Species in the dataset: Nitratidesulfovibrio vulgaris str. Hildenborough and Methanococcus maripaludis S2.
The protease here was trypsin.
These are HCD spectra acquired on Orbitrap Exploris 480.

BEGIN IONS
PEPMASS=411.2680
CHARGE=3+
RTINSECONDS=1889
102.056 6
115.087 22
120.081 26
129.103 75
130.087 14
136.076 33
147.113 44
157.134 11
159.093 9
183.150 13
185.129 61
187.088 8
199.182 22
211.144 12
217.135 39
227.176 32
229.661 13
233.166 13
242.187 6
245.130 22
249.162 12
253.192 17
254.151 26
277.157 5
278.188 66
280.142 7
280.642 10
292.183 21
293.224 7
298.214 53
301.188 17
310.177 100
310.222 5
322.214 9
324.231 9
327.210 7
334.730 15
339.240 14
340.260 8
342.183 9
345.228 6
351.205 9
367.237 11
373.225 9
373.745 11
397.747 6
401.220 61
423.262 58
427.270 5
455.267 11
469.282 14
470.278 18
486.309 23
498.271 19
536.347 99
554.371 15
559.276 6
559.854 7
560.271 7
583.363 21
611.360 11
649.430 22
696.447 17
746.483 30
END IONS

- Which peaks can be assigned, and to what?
  - 120.081: imm. F
- 129.103: y1-18
- 130.087: y1-17
- 136.076: imm. Y
- 147.113: y1
- 183.150: int. PI-28
- 199.182: int. II-28
- 211.144: int. PI
- 217.135: int. PF-28
- 227.176: int. II
- 242.187: b2
- 245.130: int. PF
- 249.162: int. LY-28
- 277.157: int. LY
- 292.183: b5(2+)
- 310.177: y2
- 322.214: b3-17
- 324.231: int. PII
- 339.240: b3
- 340.260: int. IIL
- 342.183: int. PFP
- 373.225: int. KPF
- 373.745: y6(2+)
- 423.262: y3
- 455.267: int. PFPI
- 469.282: b4-17
- 470.278: int. KPFP
- 486.309: b4
- 536.347: y4
- 559.854: y9(2+)
- 583.363: b5
- 649.430: y5
- 696.447: b6
- 746.483: y6

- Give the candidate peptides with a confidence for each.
  IKPFPIILYK [99%]